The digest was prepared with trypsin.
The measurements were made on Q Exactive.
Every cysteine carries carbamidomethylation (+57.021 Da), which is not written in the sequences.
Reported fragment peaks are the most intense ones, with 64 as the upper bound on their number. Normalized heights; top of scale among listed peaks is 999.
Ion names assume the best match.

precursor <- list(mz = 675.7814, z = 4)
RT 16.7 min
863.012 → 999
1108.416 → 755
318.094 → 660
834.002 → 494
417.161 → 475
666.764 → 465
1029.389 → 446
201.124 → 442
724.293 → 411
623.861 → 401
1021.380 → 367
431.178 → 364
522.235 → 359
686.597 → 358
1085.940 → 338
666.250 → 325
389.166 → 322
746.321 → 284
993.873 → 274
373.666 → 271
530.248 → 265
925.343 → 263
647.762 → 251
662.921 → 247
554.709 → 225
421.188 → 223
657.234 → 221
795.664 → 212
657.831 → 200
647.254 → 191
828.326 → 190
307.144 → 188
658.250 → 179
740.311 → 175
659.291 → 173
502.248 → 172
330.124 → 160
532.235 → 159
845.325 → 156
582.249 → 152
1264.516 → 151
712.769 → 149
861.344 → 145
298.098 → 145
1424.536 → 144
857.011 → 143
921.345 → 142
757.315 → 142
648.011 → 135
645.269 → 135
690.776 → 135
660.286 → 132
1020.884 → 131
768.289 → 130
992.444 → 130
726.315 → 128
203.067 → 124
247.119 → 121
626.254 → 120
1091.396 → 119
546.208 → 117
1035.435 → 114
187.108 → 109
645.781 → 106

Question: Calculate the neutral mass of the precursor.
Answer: 2699.096 Da; that is (m/z − 1.00728) times 4.

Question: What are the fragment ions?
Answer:
VS internal 187.11
b2 201.12
SD internal 203.07
HC internal 298.10
y2 307.14
SDD internal 318.09
DDV internal 330.12
y6(2+) 373.67
SDDV internal 417.16
y3 421.19
b4 431.18
a5 502.25
y4 522.24
b5 530.25
y9-17(2+) 546.21
y9(2+) 554.71
y5 659.29
y5 M+1 660.29
y16(3+) 662.92
y17(3+) 686.60
y12(2+) 712.77
y18(3+) 724.29
y6 746.32
y19(3+) 757.32
y13-17(2+) 768.29
y20(3+) 795.66
y21(3+) 834.00
y14(2+) 845.33
y7 861.34
y22(3+) 863.01
y15(2+) 925.34
y16(2+) 993.87
y17-17(2+) 1020.88
y8 1021.38
y17(2+) 1029.39
y18(2+) 1085.94
y9-17 1091.40
y9 1108.42
y11 1264.52
y12 1424.54

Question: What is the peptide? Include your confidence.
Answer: {"ISDDVIAHCHQCGVSCDSHTNCK": "99%"}

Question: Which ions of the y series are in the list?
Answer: y2, y3, y4, y5, y6, y7, y8, y9, y11, y12, y14, y15, y16, y17, y18, y19, y20, y21 and y22.